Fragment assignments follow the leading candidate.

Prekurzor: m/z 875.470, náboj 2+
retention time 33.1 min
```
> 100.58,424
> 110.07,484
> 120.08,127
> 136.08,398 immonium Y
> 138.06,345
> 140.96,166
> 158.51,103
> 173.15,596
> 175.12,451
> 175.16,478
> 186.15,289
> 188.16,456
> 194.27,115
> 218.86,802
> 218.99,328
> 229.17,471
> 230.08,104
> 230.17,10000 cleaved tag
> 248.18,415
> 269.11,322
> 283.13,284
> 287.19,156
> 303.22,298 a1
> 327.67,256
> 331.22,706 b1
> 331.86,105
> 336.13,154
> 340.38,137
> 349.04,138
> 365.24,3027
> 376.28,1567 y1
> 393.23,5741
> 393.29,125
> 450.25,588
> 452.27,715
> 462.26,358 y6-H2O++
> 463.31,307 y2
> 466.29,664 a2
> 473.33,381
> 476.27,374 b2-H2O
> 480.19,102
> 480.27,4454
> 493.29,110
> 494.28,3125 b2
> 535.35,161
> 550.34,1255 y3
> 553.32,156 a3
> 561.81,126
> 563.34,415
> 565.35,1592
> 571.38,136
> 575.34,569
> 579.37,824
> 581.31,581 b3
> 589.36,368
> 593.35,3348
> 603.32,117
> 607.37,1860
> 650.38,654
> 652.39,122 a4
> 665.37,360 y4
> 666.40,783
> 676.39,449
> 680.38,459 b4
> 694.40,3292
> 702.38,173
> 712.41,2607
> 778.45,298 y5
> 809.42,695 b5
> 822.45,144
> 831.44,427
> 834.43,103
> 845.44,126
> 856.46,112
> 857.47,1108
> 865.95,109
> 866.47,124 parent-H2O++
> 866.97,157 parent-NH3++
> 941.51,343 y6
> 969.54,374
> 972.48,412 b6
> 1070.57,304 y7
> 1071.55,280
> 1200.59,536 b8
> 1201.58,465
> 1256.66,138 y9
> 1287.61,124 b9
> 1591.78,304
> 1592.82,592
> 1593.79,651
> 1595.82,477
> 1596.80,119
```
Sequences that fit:
1. [TMT6plex]-TYSVEYLDSSK[TMT6plex] (0.99)
Modifications: a TMT 6/10/11-plex tag on the N-terminus and a TMT 6/10/11-plex tag on K11
Molecular formula: C73[13C]8H126N14[15N]2O26
Calculated mass: 1748.9238 Da
Explained intensity: 34%
Bonds covered: 10 of 10
Source protein: Phosphatidylcholine-sterol acyltransferase (LCAT, P04180)
Organism: Homo sapiens
Precursor neutral mass: 1748.925 Da
Order taken from the database: none

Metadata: Material from Homo sapiens was analysed. Synovial tissue lysed in SDT buffer (SDS, Tris, DTT), trypsin digestion, TMT labelling, high pH reversed-phase fractionation into fractions, LC-MS/MS on Q Exactive. Sample details: run type: fraction series; material: synovial tissue; mixed groups: rheumatoid arthritis pools and osteoarthritis pools; extract: high pH reversed-phase peptide fraction. Digestion was done with trypsin. Instrument: Q Exactive, HCD.